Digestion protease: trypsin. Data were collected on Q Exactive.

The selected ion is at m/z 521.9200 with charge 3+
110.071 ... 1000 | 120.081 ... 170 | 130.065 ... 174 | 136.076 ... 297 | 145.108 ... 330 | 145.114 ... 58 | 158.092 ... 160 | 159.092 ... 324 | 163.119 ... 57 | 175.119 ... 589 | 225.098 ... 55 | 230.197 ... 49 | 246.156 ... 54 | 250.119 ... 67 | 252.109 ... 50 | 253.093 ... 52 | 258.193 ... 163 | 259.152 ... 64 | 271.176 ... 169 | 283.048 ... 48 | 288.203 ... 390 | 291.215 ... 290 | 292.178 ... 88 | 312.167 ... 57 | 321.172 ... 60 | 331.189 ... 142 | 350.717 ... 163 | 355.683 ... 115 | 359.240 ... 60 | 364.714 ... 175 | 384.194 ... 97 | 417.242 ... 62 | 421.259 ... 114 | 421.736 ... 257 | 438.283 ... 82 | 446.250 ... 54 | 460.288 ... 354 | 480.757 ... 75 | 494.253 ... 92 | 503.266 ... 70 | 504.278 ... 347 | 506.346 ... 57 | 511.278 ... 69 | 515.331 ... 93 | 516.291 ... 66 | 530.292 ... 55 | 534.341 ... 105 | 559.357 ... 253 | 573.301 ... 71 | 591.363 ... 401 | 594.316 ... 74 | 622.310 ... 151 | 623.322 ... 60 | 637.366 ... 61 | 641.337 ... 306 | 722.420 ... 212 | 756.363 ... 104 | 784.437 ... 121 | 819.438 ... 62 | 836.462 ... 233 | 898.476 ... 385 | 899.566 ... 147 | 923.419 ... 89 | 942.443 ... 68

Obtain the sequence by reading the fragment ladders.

Precursor at m/z 521.9200 and 3+, hence neutral mass 1562.738 Da.

The y ladder begins at 19.018 (water plus a proton) and is read from the C-terminus:
y1 175.119: +156.101 = R
y2 288.203: +113.084 = L/I
y3 417.242: +129.039 = E
y4 504.278: +87.036 = S
y5 641.337: +137.059 = H
y6 756.363: +115.026 = D
y7 942.443: +186.080 = W
Final y -> MH+: 621.30 = a stretch that the mass alone does not identify

b series from the N-terminal end, starting value H+ (1.007):
b1 331.189: +330.182 = W with the terminal +144.10
b2 494.253: +163.064 = Y
b3 622.310: +128.057 = Q
b5 923.419: +301.109 = a mass that would fit D + W

The matched sequence, (+144.10)-WYQWDHSELR, has a theoretical mass of 1562.739 Da. Telling L from I takes more than these masses.

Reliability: very high
Fragment matches: 175.12 -> y1; 288.20 -> y2; 417.24 -> y3; 504.28 -> y4; 641.34 -> y5; 321.17 -> y5++; 756.36 -> y6; 942.44 -> y7; 331.19 -> b1; 494.25 -> b2; 622.31 -> b3; 923.42 -> b5; 158.09 -> y1-NH3; 271.18 -> y2-NH3; 623.32 -> y5-H2O; 312.17 -> y5-H2O++; 594.32 -> a3; 225.10 -> int HS; 253.09 -> int DH; 110.07 -> H immonium; 136.08 -> Y immonium; 159.09 -> W immonium; 145.11 -> tag ion